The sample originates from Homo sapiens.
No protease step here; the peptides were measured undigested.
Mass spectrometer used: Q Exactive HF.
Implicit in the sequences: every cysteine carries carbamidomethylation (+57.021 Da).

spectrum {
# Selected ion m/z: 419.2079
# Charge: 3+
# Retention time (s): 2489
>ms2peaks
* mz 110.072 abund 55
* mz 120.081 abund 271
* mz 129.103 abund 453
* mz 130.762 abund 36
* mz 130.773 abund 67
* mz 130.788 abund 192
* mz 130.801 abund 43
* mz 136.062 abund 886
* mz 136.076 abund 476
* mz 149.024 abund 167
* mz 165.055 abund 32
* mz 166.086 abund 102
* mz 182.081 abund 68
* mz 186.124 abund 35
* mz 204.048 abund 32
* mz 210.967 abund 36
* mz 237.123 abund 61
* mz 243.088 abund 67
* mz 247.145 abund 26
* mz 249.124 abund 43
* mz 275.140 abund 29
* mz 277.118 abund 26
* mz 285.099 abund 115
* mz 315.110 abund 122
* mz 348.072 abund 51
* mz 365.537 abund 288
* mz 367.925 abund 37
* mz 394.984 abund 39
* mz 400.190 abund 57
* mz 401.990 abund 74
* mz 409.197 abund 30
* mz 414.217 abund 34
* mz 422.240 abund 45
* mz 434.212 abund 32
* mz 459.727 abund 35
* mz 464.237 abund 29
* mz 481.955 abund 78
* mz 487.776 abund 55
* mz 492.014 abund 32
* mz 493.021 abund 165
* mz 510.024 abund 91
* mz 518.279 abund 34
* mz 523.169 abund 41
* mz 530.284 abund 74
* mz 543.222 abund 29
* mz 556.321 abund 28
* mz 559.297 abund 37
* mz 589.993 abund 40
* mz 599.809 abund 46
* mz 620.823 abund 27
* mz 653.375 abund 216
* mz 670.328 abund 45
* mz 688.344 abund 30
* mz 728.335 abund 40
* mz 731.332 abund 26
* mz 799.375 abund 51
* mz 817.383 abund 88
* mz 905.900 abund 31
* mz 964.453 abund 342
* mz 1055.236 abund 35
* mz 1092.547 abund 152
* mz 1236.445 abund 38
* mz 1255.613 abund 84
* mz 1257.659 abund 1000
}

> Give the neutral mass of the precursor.
Neutral mass: 1254.602 Da; formula: (m/z − 1.00728) × 3.

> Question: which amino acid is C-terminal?
Phenylalanine [F].

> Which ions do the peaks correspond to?
166.09: y1, 237.12: y2, 422.24: y4, 559.30: y5, 688.34: y6, 817.38: y7, 409.20: y7^2, 964.45: y8, 1092.55: y9, 670.33: y6-H2O, 799.38: y7-H2O, 400.19: y7-H2O^2, 275.14: b2-NH3, 1255.61: precursor, 543.22: FEEH internal, 110.07: Imm-H, 120.08: Imm-F, 136.08: Imm-Y

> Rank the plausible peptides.
YKFEEHGKAF
Confidence: near certain
Could also be: none close

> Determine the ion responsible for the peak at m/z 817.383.
The ion at m/z 817.383 is y7, corresponding to the last 7 residues (EEHGKAF), charge 1+.

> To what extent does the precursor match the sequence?
The calculated m/z is 419.2084, so the error is -1.2 ppm.

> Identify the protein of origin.
Zinc finger protein 107 (ZNF107, Q9UII5), residues 580 to 589.